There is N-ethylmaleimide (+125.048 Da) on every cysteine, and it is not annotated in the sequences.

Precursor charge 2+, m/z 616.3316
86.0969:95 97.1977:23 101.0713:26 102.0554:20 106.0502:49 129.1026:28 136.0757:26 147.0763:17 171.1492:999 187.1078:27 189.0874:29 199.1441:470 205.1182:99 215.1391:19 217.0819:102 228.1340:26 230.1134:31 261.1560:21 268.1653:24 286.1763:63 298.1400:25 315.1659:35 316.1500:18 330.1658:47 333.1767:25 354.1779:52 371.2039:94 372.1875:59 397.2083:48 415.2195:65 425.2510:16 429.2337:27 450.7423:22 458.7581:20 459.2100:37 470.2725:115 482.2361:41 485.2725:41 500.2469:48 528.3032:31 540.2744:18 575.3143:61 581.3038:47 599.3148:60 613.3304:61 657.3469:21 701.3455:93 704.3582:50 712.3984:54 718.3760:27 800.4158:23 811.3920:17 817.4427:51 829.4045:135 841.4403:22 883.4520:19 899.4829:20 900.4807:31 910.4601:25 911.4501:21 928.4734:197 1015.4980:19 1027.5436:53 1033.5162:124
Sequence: VVSEIEK[+114.0429]QVS (confidence 99%)
Elemental formula: C52H90N14O20
Calculated mass: 1230.6456 Da
Source protein: Small ribosomal subunit protein eS7 (rps-7, Q23312)
Taxon: Caenorhabditis elegans
Precursor neutral mass: 1230.649 Da
Cleavage: one end was not made by the enzyme
Fragment ions:
  106.0502 y1
  205.1182 y2
  333.1767 y3
  575.3143 y4
  704.3582 y5
  817.4427 y6
  1033.5162 y8
  199.1441 b2
  286.1763 b3
  415.2195 b4
  528.3032 b5
  657.3469 b6
  899.4829 b7
  1027.5436 b8
  187.1078 y2-H2O
  315.1659 y3-H2O
  316.1500 y3-NH3
  800.4158 y6-NH3
  928.4734 y7-H2O
  1015.4980 y8-H2O
  268.1653 b3-H2O
  397.2083 b4-H2O
  171.1492 a2
  189.0874 internal SE-CO
  217.0819 internal SE
  228.1340 internal QV
  330.1658 internal SEI
  354.1779 internal EK[+114.0429]-H2O
  371.2039 internal K[+114.0429]Q
  372.1875 internal EK[+114.0429]
  429.2337 internal VSEI
  459.2100 internal SEIE
  470.2725 internal K[+114.0429]QV
  482.2361 internal EK[+114.0429]Q-H2O
  485.2725 internal IEK[+114.0429]
  500.2469 internal EK[+114.0429]Q
  599.3148 internal EK[+114.0429]QV
  613.3304 internal IEK[+114.0429]Q
  86.0969 imm L/I
  101.0713 imm Q
  102.0554 imm E

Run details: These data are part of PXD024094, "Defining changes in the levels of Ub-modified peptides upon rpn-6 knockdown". The sample was sourced from Caenorhabditis elegans. Study of how proteasome loss changes ubiquitinated peptides in young adult Caenorhabditis elegans. Day-5 adult worms were fed control vector RNAi or rpn-6 RNAi, and diGly-modified peptides were enriched and quantified label-free. The sample: material: whole worms; genotype: wild type; time: day 5 of adulthood; extract: diGly (K-ε-GG) peptide enrichment; treatment: rpn-6 RNAi. Cleaved with trypsin. Recorded with HCD fragmentation (instrument: Q Exactive HF).